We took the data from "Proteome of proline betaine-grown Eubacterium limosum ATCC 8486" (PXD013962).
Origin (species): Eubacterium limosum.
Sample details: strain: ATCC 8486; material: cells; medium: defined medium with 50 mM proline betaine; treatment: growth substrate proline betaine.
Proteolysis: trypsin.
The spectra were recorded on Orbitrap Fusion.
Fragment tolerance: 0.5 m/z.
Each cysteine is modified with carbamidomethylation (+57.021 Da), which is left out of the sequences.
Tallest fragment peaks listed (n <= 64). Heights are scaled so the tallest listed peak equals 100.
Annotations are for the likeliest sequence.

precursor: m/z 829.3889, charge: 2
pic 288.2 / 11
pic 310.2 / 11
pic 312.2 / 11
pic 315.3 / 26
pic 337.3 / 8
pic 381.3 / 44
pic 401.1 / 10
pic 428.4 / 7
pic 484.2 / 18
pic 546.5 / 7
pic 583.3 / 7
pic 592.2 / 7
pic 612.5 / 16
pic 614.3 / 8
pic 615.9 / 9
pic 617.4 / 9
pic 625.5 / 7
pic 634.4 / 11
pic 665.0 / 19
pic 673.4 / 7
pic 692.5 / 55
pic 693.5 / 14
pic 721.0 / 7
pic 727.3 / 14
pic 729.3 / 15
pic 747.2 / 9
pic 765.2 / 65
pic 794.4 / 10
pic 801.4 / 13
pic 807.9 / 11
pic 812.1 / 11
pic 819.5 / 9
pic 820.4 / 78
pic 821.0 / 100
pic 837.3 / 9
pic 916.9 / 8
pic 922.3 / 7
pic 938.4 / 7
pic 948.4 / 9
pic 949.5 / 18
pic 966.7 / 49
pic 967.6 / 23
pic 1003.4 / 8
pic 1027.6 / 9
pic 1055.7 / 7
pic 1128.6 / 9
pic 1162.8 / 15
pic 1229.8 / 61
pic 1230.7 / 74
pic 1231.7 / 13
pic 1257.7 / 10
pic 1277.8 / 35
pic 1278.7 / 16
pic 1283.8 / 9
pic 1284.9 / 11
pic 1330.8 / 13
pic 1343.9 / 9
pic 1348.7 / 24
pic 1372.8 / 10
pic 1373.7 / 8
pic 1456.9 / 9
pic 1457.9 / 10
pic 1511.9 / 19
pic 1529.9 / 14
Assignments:
310.2 y2
381.3 y3
692.5 y6
1027.6 y9
1128.6 y10
1257.7 y11
1372.8 y12
765.2 y13^2
819.5 b7
966.7 b8
1162.8 b10
1277.8 b11
1348.7 b12
1511.9 b13
614.3 b5-17
801.4 b7-18
948.4 b8-18
949.5 b8-17
1330.8 b12-18
820.4 precursor-18^2
693.5 y6 iso1
967.6 b8 iso1
1278.7 b11 iso1
1373.7 y12 iso1
Candidate: ERDETSTFPVDAYK
Estimated confidence: 0.99
Formula: C72H108N18O27 | Calculated monoisotopic mass: 1656.7631 Da | Intensity explained: 48% | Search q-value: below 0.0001 | Stretches of unproven order: S6-T7, P9-V10